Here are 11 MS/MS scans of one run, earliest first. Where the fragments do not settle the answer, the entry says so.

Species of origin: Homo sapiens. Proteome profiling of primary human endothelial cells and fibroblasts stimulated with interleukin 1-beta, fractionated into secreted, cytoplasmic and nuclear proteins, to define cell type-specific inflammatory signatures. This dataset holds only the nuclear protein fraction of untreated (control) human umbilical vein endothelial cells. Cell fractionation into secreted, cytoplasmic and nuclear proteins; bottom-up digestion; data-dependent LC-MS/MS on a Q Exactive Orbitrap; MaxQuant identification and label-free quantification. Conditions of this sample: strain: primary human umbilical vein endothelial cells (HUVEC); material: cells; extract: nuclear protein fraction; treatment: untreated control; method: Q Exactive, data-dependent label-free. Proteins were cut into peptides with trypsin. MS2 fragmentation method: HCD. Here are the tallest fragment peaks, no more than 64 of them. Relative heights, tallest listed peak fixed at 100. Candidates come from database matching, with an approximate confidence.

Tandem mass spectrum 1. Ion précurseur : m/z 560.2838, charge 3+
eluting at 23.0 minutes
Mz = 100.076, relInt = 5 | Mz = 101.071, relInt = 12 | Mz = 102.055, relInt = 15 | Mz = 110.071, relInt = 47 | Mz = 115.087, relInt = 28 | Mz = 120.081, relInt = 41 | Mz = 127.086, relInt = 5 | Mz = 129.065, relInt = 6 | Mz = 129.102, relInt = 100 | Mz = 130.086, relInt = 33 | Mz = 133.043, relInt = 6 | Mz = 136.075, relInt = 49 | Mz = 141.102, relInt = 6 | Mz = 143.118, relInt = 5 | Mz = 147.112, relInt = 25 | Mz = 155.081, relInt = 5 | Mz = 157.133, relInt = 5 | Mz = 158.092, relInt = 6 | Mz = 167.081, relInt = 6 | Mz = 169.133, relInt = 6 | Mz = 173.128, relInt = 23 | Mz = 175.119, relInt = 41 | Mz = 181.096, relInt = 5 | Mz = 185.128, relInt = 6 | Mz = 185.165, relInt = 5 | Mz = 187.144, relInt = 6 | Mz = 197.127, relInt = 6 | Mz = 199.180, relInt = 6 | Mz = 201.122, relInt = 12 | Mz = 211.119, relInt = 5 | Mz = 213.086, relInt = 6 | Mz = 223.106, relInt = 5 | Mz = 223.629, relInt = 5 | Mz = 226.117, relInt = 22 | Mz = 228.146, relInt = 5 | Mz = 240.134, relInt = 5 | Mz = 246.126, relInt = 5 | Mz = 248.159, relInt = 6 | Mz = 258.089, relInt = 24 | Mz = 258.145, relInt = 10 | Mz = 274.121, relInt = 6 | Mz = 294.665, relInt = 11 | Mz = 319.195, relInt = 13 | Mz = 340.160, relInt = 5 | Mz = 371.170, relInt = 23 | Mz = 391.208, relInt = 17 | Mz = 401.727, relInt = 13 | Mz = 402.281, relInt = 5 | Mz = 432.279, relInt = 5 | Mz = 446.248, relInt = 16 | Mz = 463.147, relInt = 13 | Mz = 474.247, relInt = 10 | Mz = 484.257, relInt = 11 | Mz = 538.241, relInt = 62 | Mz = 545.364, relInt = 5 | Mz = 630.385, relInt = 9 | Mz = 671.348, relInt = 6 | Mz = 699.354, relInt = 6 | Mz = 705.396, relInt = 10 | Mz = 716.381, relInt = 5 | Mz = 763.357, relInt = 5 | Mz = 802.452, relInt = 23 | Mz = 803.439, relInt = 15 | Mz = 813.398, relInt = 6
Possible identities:
  ARYM(+15.99)PQNPC(+57.02)IIATK	0.99
Peak identities:
* 147.112 = y1
* 248.159 = y2
* 319.195 = y3
* 432.279 = y4
* 545.364 = y5
* 705.396 = y6
* 802.452 = y7
* 401.727 = y7(2+)
* 228.146 = b2
* 391.208 = b3
* 538.241 = b4
* 763.357 = b6
* 129.102 = y1-H2O
* 130.086 = y1-NH3
* 211.119 = b2-NH3
* 474.247 = b4-CH4SO
* 699.354 = b6-CH4SO
* 813.398 = b7-CH4SO
* 340.160 = PQN internal
* 484.257 = PC(+57.02)II internal
* 101.071 = imm(Q)
* 133.043 = imm(C(cam))
* 136.075 = imm(Y)

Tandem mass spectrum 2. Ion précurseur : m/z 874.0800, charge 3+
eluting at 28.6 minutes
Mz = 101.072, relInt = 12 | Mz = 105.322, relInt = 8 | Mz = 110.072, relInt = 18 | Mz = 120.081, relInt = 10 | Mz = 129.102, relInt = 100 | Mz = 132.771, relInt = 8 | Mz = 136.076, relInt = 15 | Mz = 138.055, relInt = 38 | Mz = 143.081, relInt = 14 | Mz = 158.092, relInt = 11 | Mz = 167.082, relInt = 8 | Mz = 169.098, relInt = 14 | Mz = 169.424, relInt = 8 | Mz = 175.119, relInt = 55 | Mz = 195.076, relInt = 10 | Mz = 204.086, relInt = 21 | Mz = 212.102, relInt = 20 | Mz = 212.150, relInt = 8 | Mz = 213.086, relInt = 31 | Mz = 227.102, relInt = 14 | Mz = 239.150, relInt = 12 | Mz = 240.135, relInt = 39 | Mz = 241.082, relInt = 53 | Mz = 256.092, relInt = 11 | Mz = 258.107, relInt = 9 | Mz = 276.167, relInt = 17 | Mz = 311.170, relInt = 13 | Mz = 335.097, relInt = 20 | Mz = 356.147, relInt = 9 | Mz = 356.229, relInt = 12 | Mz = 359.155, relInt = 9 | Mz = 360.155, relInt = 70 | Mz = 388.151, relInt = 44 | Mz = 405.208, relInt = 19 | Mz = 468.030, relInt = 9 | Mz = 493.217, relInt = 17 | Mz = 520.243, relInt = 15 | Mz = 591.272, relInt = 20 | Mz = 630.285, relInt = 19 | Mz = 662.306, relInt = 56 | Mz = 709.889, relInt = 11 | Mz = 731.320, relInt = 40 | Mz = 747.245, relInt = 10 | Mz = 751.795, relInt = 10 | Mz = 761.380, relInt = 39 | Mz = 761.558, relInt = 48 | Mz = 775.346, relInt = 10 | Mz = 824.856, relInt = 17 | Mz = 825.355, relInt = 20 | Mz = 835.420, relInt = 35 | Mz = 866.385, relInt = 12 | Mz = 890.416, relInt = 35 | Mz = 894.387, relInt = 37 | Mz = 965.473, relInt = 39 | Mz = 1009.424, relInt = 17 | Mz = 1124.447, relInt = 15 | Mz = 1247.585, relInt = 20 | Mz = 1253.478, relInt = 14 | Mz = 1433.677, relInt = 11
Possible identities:
  KQVC(+57.02)GDSIKPEETEQEVAADETR at M+1	0.90
Peak identities:
* 175.119 = y1
* 276.167 = y2
* 405.208 = y3
* 520.243 = y4
* 591.272 = y5
* 662.306 = y6
* 761.380 = y7
* 890.416 = y8
* 356.229 = b3
* 775.346 = b7
* 158.092 = y1-NH3
* 239.150 = b2-H2O
* 240.135 = b2-NH3
* 120.081 = b2-H2O(2+)
* 258.107 = AAD internal
* 356.147 = PEE internal
* 359.155 = TEQ internal
* 101.072 = imm(Q)

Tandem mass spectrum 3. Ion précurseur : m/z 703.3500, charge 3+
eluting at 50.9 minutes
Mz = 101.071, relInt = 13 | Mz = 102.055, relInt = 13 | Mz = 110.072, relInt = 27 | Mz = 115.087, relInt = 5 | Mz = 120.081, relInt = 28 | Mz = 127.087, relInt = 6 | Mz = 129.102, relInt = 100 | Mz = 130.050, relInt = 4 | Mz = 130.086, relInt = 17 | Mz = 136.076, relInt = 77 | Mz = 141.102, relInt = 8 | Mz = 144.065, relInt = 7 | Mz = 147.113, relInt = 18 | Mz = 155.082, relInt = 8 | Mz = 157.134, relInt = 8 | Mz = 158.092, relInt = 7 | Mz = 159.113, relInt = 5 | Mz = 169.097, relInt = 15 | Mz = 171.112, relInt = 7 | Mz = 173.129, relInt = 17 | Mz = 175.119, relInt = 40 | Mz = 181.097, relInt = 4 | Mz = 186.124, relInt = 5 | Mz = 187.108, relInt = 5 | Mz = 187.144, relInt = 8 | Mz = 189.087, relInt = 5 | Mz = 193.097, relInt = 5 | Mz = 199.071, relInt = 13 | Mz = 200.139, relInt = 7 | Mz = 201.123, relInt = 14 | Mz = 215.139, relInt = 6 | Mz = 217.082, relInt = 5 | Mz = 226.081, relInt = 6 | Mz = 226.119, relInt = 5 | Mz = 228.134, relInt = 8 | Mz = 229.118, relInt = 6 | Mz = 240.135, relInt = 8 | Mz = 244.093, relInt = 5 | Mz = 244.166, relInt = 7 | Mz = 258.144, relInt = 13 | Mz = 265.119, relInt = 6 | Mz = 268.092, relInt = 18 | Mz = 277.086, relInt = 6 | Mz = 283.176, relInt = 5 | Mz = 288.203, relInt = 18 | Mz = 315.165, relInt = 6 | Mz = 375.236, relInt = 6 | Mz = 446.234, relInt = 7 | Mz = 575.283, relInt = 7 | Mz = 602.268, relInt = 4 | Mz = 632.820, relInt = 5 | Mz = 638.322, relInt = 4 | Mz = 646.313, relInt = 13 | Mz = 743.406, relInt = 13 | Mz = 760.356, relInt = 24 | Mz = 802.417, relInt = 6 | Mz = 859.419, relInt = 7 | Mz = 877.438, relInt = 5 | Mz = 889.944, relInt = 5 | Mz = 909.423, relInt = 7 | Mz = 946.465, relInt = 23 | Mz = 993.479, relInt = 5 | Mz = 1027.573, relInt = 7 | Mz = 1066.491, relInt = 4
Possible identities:
  EKTYNALNN(+0.98)LSVNAENQGK	0.35
  EKTYNALNNLSVNAENQGK at M+1	0.25
  EKTYNALN(+0.98)NLSVNAENQGK	0.25
  EKTYN(+0.98)ALNNLSVNAENQGK	0.05
Peak identities (first sequence):
* 147.113 = y1
* 446.234 = y4
* 575.283 = y5
* 646.313 = y6
* 760.356 = y7
* 859.419 = y8
* 946.465 = y9
* 258.144 = b2
* 129.102 = y1-H2O
* 130.086 = y1-NH3
* 186.124 = y2-H2O
* 187.108 = y2-NH3
* 315.165 = y3-NH3
* 240.135 = b2-H2O
* 102.055 = a1
* 101.071 = imm(Q)
* 136.076 = imm(Y)

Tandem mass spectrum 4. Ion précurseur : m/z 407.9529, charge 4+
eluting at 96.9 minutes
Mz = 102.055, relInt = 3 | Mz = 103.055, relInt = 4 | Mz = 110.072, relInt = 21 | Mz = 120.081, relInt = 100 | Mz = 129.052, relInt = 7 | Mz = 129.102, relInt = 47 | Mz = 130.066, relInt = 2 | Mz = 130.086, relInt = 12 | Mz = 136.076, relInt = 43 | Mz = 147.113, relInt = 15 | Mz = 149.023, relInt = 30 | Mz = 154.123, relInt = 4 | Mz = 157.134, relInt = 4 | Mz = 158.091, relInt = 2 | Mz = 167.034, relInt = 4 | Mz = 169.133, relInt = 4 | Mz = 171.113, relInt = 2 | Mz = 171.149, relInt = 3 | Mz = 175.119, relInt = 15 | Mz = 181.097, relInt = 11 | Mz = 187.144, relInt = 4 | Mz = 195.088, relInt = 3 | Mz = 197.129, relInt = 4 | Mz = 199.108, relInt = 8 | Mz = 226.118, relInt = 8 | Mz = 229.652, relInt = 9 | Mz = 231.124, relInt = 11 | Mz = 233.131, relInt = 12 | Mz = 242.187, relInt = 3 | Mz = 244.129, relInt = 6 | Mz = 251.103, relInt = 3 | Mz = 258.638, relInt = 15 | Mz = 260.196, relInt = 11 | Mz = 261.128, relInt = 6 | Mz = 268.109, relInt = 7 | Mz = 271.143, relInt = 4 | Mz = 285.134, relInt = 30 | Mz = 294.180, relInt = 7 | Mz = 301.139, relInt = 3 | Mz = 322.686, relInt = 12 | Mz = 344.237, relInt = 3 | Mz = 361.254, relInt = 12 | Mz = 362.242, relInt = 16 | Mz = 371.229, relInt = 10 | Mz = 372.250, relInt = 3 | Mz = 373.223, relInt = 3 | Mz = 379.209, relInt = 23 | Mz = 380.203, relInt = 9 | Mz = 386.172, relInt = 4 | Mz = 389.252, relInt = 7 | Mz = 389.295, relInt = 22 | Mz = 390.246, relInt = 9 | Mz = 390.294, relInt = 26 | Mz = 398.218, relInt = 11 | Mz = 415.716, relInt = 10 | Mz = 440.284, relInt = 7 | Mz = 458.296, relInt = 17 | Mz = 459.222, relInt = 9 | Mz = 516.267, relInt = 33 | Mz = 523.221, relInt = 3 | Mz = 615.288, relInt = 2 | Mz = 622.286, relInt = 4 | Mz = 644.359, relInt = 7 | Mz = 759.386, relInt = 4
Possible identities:
  M(+15.99)LFDYLADKHGFR	0.99
Peak identities:
* 175.119 = y1
* 379.209 = y3
* 516.267 = y4
* 258.638 = y4(2+)
* 644.359 = y5
* 322.686 = y5(2+)
* 759.386 = y6
* 380.203 = y6(2+)
* 415.716 = y7(2+)
* 261.128 = b2
* 523.221 = b4
* 158.091 = y1-NH3
* 197.129 = b2-CH4SO
* 459.222 = b4-CH4SO
* 622.286 = b5-CH4SO
* 233.131 = a2
* 195.088 = HG internal
* 244.129 = DK internal
* 110.072 = imm(H)
* 120.081 = imm(F)
* 136.076 = imm(Y)

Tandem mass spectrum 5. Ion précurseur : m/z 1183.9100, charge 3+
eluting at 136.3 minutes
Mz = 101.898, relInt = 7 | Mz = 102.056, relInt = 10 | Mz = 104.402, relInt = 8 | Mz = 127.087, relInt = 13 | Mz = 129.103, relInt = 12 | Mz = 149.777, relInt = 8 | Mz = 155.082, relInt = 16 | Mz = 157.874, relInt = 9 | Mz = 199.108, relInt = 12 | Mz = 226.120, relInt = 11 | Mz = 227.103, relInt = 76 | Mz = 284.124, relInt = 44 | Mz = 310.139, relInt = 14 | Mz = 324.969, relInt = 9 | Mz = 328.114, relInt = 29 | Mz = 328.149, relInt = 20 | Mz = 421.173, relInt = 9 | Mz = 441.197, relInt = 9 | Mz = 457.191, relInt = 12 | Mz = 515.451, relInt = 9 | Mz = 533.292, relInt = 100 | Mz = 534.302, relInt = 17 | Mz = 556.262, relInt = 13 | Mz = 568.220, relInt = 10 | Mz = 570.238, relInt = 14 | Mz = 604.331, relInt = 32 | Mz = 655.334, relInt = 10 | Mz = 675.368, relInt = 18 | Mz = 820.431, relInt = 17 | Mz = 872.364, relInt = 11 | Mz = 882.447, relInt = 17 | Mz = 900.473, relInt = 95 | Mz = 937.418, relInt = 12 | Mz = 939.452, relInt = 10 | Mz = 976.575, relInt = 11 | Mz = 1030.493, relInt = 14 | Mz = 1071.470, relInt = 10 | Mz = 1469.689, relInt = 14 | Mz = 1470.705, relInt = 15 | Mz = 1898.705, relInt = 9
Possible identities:
  EKQQDATVEPETEVVGPELPDDLEPQAAPTSTK at M+1	0.60
Peak identities:
* 533.292 = y5
* 604.331 = y6
* 675.368 = y7
* 900.473 = y9
* 1469.689 = y14
* 129.103 = y1-H2O
* 102.056 = a1
* 284.124 = GPE internal
* 310.139 = PET-H2O internal
* 328.114 = PDD internal
* 328.149 = PET internal
* 441.197 = LPDD internal
* 457.191 = EPET internal
* 556.262 = PETEV internal
* 570.238 = PDDLE internal
* 1470.705 = y14+i

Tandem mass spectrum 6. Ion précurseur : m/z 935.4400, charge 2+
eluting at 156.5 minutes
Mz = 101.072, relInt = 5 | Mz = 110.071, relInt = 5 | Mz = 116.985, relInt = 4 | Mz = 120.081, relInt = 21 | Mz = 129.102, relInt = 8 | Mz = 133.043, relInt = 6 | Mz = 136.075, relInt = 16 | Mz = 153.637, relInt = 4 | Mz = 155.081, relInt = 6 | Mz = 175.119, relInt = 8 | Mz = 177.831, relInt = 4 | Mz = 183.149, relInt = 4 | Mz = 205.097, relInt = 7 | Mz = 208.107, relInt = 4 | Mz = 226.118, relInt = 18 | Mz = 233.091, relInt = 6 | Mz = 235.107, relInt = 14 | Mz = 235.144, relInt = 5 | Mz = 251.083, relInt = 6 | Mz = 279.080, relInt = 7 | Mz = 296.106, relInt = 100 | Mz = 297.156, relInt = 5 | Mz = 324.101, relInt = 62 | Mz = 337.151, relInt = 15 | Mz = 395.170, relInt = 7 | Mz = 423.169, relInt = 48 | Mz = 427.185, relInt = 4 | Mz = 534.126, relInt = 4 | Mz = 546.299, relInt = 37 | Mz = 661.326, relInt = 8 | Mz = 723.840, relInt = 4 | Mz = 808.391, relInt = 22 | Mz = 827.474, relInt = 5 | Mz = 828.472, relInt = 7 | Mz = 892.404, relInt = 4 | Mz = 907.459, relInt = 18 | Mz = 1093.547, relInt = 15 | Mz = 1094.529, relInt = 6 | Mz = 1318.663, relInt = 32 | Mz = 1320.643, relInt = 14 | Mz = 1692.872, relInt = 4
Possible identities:
  C(+57.02)YVQPQWVFDSVNAR at M+1	0.90
Peak identities:
* 175.119 = y1
* 546.299 = y5
* 661.326 = y6
* 808.391 = y7
* 907.459 = y8
* 1093.547 = y9
* 1318.663 = y11
* 324.101 = b2
* 423.169 = b3
* 133.043 = a1
* 296.106 = a2
* 395.170 = a3
* 226.118 = QP internal
* 101.072 = imm(Q)
* 120.081 = imm(F)
* 136.075 = imm(Y)

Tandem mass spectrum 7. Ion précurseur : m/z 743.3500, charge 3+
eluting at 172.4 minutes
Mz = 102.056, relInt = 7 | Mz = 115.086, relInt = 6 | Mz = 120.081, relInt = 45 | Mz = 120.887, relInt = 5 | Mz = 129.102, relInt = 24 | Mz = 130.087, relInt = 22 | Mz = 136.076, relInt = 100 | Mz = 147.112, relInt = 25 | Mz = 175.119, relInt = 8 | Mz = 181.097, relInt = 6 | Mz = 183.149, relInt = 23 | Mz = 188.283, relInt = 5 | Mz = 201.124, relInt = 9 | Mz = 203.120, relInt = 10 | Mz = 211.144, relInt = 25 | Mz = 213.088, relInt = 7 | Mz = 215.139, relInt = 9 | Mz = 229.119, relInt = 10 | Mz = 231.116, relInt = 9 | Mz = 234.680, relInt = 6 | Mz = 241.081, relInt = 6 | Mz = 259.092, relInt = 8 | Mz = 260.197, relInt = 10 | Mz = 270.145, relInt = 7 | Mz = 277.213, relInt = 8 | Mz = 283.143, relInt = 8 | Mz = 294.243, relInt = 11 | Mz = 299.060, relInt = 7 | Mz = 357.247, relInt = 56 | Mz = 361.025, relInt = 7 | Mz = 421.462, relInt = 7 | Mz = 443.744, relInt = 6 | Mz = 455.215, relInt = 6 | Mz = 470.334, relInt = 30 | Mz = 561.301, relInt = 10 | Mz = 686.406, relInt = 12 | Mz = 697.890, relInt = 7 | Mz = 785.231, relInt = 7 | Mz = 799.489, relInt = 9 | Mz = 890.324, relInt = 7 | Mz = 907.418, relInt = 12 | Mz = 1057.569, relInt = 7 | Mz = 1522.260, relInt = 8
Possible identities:
  MVQQC(+57.02)C(+57.02)TYVEEITDLPIK at M+1	0.60
  MVQQ(+0.98)C(+57.02)C(+57.02)TYVEEITDLPIK	0.15
  MVQ(+0.98)QC(+57.02)C(+57.02)TYVEEITDLPIK	0.15
Peak identities (first sequence):
* 147.112 = y1
* 260.197 = y2
* 357.247 = y3
* 470.334 = y4
* 686.406 = y6
* 799.489 = y7
* 1057.569 = y9
* 231.116 = b2
* 129.102 = y1-H2O
* 130.087 = y1-NH3
* 890.324 = b7-H2O
* 203.120 = a2
* 183.149 = LP-CO internal
* 201.124 = VE-CO internal
* 211.144 = LP internal
* 215.139 = IT internal
* 229.119 = VE internal
* 241.081 = EE-H2O internal
* 259.092 = EE internal
* 102.056 = imm(E)
* 136.076 = imm(Y)

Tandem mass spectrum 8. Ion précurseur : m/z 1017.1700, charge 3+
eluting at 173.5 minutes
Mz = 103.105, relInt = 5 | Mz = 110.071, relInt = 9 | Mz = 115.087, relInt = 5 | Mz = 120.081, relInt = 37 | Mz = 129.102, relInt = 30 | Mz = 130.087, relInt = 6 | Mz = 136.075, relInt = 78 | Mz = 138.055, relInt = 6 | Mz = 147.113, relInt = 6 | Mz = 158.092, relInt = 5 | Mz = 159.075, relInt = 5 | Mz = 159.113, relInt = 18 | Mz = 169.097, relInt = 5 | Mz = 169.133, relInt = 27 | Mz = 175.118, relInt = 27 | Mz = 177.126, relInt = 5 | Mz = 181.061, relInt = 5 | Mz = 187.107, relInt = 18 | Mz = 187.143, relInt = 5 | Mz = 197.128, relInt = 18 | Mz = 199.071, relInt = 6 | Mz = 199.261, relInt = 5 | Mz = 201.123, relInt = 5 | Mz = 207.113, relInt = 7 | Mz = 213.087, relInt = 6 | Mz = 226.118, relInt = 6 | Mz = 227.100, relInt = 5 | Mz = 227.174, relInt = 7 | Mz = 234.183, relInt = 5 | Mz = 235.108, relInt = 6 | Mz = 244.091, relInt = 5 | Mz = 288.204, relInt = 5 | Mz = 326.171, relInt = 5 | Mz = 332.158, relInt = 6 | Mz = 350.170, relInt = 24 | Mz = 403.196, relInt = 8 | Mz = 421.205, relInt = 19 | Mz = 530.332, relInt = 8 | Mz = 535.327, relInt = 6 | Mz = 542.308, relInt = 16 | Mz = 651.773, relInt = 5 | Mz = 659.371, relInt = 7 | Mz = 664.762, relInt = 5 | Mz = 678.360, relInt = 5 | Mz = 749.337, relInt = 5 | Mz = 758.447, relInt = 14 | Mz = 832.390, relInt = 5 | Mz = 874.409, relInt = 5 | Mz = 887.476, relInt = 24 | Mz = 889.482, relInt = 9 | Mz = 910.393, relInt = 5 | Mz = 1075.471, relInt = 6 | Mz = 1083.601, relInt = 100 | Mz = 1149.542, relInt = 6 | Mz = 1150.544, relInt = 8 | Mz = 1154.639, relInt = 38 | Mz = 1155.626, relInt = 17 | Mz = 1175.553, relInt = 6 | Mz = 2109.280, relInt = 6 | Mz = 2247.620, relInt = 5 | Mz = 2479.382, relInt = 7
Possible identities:
  SVYAVSSNHSAAYNGTDGLAPVEVEELLR at M+1	0.80
  SVYAVSSNHSAAYN(+0.98)GTDGLAPVEVEELLR	0.10
Peak identities (first sequence):
* 175.118 = y1
* 288.204 = y2
* 530.332 = y4
* 659.371 = y5
* 758.447 = y6
* 887.476 = y7
* 1083.601 = y9
* 542.308 = y9(2+)
* 1154.639 = y10
* 187.107 = b2
* 350.170 = b3
* 421.205 = b4
* 158.092 = y1-NH3
* 169.097 = b2-H2O
* 332.158 = b3-H2O
* 403.196 = b4-H2O
* 159.113 = a2
* 159.075 = SA internal
* 169.133 = PV-CO internal
* 197.128 = PV internal
* 207.113 = YA-CO internal
* 227.174 = LL internal
* 235.108 = YA internal
* 326.171 = PVE internal
* 110.071 = imm(H)
* 136.075 = imm(Y)

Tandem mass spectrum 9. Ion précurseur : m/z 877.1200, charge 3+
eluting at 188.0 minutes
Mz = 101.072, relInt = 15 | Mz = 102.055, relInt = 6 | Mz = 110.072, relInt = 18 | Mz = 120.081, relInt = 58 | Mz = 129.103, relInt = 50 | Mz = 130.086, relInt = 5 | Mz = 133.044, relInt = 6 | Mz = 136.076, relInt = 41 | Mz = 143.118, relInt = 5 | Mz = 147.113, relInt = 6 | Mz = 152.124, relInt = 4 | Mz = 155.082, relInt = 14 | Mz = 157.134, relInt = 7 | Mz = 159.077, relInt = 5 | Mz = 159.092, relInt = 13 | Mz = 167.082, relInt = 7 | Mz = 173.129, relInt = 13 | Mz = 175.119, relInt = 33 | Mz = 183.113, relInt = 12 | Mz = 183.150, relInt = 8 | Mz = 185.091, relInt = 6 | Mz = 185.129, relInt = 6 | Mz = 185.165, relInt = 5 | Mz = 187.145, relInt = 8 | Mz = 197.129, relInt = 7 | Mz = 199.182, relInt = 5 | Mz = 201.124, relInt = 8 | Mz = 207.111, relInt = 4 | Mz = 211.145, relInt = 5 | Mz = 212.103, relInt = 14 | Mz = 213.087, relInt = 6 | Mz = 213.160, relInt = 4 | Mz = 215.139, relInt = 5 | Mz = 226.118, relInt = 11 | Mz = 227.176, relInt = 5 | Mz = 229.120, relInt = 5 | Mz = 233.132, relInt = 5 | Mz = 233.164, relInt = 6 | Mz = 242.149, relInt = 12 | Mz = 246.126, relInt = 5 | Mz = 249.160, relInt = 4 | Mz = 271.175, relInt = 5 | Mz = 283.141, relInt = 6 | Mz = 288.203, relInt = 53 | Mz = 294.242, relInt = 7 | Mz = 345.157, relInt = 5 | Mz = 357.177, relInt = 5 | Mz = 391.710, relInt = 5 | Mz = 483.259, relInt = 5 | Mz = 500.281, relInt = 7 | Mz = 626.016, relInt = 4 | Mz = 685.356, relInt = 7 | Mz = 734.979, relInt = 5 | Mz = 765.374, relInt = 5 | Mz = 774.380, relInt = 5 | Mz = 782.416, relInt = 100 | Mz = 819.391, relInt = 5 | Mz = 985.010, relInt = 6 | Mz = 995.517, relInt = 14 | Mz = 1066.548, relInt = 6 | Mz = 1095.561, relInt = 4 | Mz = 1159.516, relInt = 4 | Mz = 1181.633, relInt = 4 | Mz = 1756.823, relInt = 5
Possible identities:
  FKEALQDPFTLC(+57.02)LANVPGQPDLR	0.90
Peak identities:
* 175.119 = y1
* 288.203 = y2
* 500.281 = y4
* 685.356 = y6
* 782.416 = y7
* 391.710 = y7(2+)
* 995.517 = y9
* 1066.548 = y10
* 271.175 = y2-NH3
* 483.259 = y4-NH3
* 283.141 = PGQ internal
* 345.157 = C(+57.02)LA internal
* 357.177 = LQD internal
* 101.072 = imm(Q)
* 102.055 = imm(E)
* 120.081 = imm(F)
* 133.044 = imm(C(cam))

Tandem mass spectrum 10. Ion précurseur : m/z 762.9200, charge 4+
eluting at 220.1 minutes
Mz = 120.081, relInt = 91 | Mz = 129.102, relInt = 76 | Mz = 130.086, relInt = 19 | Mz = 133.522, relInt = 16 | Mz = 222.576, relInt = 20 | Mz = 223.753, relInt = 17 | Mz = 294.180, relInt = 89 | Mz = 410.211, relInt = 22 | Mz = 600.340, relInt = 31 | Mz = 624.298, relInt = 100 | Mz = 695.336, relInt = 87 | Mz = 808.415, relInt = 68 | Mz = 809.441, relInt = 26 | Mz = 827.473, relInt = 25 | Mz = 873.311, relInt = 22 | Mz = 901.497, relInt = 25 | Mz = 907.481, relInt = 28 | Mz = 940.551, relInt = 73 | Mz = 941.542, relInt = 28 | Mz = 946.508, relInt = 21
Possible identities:
  KVAETAVQLFISGDKVN(+0.98)VAGLVLAGSADFK	0.85
Peak identities:
* 294.180 = y2
* 624.298 = y6
* 695.336 = y7
* 808.415 = y8
* 907.481 = y9
* 600.340 = b6
* 827.473 = b8
* 940.551 = b9
* 901.497 = b17(2+)
* 129.102 = y1-H2O
* 130.086 = y1-NH3
* 809.441 = b8-H2O
* 120.081 = imm(F)

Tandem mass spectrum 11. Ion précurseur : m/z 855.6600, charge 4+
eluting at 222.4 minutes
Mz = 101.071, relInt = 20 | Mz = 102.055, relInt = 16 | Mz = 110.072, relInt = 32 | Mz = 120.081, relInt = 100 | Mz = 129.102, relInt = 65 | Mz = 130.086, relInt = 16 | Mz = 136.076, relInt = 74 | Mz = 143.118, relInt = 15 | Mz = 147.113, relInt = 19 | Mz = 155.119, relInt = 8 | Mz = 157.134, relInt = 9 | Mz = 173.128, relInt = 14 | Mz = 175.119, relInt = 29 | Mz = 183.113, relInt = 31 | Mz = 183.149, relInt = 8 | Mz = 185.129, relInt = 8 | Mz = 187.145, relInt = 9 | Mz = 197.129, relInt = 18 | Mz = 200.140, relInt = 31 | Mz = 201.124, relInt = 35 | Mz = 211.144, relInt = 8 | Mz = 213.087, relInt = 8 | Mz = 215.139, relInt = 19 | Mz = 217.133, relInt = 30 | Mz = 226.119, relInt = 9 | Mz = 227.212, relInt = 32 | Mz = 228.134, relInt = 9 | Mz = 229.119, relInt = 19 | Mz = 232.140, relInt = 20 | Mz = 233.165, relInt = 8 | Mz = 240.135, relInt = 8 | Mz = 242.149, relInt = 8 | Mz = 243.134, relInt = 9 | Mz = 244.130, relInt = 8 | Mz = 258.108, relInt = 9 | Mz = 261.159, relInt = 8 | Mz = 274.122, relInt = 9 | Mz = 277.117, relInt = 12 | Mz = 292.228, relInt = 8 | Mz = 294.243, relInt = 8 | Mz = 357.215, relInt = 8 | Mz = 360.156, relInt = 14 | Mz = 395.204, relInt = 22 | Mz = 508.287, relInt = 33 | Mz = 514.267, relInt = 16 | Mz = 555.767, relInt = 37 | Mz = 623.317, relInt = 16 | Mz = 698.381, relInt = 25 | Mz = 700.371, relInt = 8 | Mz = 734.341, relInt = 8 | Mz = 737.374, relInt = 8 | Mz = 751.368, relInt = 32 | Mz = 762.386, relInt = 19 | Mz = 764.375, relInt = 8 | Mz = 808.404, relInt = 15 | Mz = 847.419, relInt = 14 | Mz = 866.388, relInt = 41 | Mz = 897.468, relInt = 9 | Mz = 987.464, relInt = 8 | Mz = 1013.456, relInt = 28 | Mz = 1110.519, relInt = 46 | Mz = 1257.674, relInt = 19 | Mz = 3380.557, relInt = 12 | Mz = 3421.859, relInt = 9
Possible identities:
  KDLYLASVFHATAFELDTDGNPFDQDIYGR at M+1	0.65
  KDLYLASVFHATAFELDTDGN(+0.98)PFDQDIYGR	0.25
A deamidated peptide is hard to tell from a heavier isotope of the unmodified one.
Peak identities (first sequence):
* 175.119 = y1
* 232.140 = y2
* 395.204 = y3
* 508.287 = y4
* 623.317 = y5
* 751.368 = y6
* 866.388 = y7
* 1013.456 = y8
* 1110.519 = y9
* 555.767 = y9(2+)
* 244.130 = b2
* 357.215 = b3
* 847.419 = b15(2+)
* 734.341 = y6-NH3
* 226.119 = b2-H2O
* 700.371 = b13-H2O(2+)
* 157.134 = LA-CO internal
* 185.129 = LA internal
* 201.124 = DL-CO internal
* 215.139 = EL-CO internal
* 229.119 = DL internal
* 243.134 = EL internal
* 277.117 = FE internal
* 360.156 = PFD internal
* 101.071 = imm(Q)
* 102.055 = imm(E)
* 110.072 = imm(H)
* 120.081 = imm(F)
* 136.076 = imm(Y)